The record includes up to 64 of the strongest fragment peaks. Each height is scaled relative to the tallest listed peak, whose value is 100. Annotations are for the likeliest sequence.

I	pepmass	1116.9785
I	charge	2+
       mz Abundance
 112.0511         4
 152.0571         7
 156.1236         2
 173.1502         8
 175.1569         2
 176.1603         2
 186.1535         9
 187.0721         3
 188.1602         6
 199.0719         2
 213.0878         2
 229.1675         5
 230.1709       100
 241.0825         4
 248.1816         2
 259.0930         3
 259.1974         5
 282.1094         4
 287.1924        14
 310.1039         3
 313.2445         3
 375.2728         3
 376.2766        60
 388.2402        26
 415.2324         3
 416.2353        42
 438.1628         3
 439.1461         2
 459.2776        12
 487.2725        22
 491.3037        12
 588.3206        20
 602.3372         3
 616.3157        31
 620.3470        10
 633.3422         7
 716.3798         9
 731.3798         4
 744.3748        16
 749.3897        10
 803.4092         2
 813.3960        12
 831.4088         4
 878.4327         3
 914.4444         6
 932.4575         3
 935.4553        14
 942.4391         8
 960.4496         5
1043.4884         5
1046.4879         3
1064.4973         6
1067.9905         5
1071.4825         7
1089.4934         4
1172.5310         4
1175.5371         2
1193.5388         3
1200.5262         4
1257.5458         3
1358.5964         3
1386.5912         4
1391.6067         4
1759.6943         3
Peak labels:
376.28	y1 +K(tmt)
491.30	y2 +D
620.35	y3 +E
749.39	y4 +E
878.43	y5 +E
935.46	y6 +G
1064.50	y7 +E
1193.54	y8 +E
287.19	b1 +(tmt)-G
416.24	b2 +E
487.27	b3 +A
616.32	b4 +E
744.37	b5 +Q
602.34	y3-H2O
731.38	y4-H2O
1046.49	y7-H2O
1175.54	y8-H2O
1391.61	y10-H3PO4
813.40	b6-H3PO4
942.44	b7-H3PO4
1071.48	b8-H3PO4
1200.53	b9-H3PO4
1257.55	b10-H3PO4
1386.59	b11-H3PO4
1759.69	b14-H3PO4
259.20	a1
388.24	a2
459.28	a3
588.32	a4
716.38	a5
1067.99	p-H3PO4++
187.07	internal EG
241.08	internal EE-H2O
259.09	internal EE
230.17	whole tag
Peptide: (tmt)-GEAEQS(ph)EEEGEEEDK(tmt)
Confidence: secure, 99%
Mods: a TMT 6/10/11-plex tag on the N-terminus, phosphorylation on S6 and a TMT 6/10/11-plex tag on K15 | Elemental formula: C81[13C]8H140N19[15N]2O43P | Calculated mass: 2231.9361 Da | Intensity explained: 81% | Stretches of unproven order: S6-E7

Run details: Source species: Mus musculus. Sample conditions: strain: C57BL/6J; material: pancreatic islets.